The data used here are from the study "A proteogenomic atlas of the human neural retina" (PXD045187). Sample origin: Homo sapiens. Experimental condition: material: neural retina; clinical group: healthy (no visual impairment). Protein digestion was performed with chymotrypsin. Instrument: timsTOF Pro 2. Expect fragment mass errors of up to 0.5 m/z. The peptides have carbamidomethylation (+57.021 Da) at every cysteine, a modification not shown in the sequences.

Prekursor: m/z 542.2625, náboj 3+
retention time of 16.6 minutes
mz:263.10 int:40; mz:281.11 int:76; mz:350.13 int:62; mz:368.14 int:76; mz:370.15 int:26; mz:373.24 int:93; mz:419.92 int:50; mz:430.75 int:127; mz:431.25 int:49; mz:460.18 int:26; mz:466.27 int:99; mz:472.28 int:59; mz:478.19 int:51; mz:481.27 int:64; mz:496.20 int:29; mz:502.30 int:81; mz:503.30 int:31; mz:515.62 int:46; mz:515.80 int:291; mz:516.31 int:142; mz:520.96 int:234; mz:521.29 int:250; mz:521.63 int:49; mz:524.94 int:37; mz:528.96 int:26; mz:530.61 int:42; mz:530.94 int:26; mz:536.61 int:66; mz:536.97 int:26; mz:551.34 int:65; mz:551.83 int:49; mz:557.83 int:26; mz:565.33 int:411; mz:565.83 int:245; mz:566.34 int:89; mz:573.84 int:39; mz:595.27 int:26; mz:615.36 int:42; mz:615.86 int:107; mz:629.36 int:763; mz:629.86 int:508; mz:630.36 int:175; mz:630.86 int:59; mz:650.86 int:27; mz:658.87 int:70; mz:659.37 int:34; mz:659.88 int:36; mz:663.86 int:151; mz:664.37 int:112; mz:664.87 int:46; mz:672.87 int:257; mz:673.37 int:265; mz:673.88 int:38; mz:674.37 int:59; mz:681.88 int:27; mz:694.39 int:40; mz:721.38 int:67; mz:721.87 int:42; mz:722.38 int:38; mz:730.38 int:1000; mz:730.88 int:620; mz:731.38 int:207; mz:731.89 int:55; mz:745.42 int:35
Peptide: IGRRFDDAVVQSDM[+15.9949], 99%
PTMs: oxidation on M14
Chemical formula: C67H109N21O24S
Intensity explained: 43%
Backbone bonds with an ion: 8 of 13
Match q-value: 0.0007
Neutral mass: 1623.766 Da
Order taken from the database: I1-D6
Explained peaks:
mz:263.10 int:40 n/a; mz:281.11 int:76 y(2); mz:350.13 int:62 n/a; mz:368.14 int:76 y(3); mz:370.15 int:26 n/a; mz:373.24 int:93 b(6)++; mz:419.92 int:50 n/a; mz:430.75 int:127 b(7)++; mz:431.25 int:49 n/a; mz:460.18 int:26 n/a; mz:466.27 int:99 b(8)++ or b(4)-NH3; mz:472.28 int:59 n/a; mz:478.19 int:51 n/a; mz:481.27 int:64 n/a; mz:496.20 int:29 y(4); mz:502.30 int:81 n/a; mz:503.30 int:31 n/a; mz:515.62 int:46 n/a; mz:515.80 int:291 b(9)++; mz:516.31 int:142 n/a; mz:520.96 int:234 n/a; mz:521.29 int:250 n/a; mz:521.63 int:49 n/a; mz:524.94 int:37 n/a; mz:528.96 int:26 n/a; mz:530.61 int:42 n/a; mz:530.94 int:26 n/a; mz:536.61 int:66 n/a; mz:536.97 int:26 n/a; mz:551.34 int:65 n/a; mz:551.83 int:49 n/a; mz:557.83 int:26 n/a; mz:565.33 int:411 b(10)++; mz:565.83 int:245 n/a; mz:566.34 int:89 n/a; mz:573.84 int:39 n/a; mz:595.27 int:26 y(5); mz:615.36 int:42 n/a; mz:615.86 int:107 n/a; mz:629.36 int:763 b(11)++; mz:629.86 int:508 n/a; mz:630.36 int:175 n/a; mz:630.86 int:59 n/a; mz:650.86 int:27 n/a; mz:658.87 int:70 n/a; mz:659.37 int:34 n/a; mz:659.88 int:36 n/a; mz:663.86 int:151 b(12)-H2O++; mz:664.37 int:112 n/a; mz:664.87 int:46 n/a; mz:672.87 int:257 b(12)++; mz:673.37 int:265 n/a; mz:673.88 int:38 n/a; mz:674.37 int:59 n/a; mz:681.88 int:27 n/a; mz:694.39 int:40 y(6); mz:721.38 int:67 n/a; mz:721.87 int:42 n/a; mz:722.38 int:38 n/a; mz:730.38 int:1000 b(13)++; mz:730.88 int:620 n/a; mz:731.38 int:207 n/a; mz:731.89 int:55 n/a; mz:745.42 int:35 b(6)